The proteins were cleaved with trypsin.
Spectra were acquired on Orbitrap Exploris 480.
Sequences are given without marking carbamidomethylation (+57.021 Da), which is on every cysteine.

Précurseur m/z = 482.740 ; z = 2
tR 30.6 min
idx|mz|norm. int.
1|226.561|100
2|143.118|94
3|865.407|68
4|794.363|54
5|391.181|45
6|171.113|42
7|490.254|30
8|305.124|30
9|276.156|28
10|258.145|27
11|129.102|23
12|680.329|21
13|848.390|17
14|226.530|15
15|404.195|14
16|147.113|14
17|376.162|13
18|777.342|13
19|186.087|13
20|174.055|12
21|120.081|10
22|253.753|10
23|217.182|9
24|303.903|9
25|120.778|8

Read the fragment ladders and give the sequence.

With m/z 482.740 and charge 2+, the precursor has a neutral mass of 963.465 Da.

y series, C-terminal residue first, counted from water plus a proton (19.018):
y1 147.113: +128.095 = K
y2 276.156: +129.043 = E
y3 391.181: +115.025 = D
y4 490.254: +99.073 = V
y5 680.329: +190.075 = W(+3.99)
y6 794.363: +114.034 = N
y7 865.407: +71.044 = A
How far from the last y ion to MH+? 99.07 = V

The peptide VANW[Trp->Kynurenin]VDEK is the match, with a theoretical mass of 963.466 Da.

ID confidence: probable
Fragment ions:
| m/z | ion |
|---|---|
| 129.102 | y1-H2O |
| 143.118 | a2 |
| 147.113 | y1 |
| 171.113 | b2 |
| 186.087 | int AN |
| 258.145 | y2-H2O |
| 276.156 | y2 |
| 305.124 | int NW[Trp->Kynurenin] |
| 376.162 | int ANW[Trp->Kynurenin] |
| 391.181 | y3 |
| 404.195 | int NW[Trp->Kynurenin]V |
| 490.254 | y4 |
| 680.329 | y5 |
| 777.342 | y6-NH3 |
| 794.363 | y6 |
| 848.390 | y7-NH3 |
| 865.407 | y7 |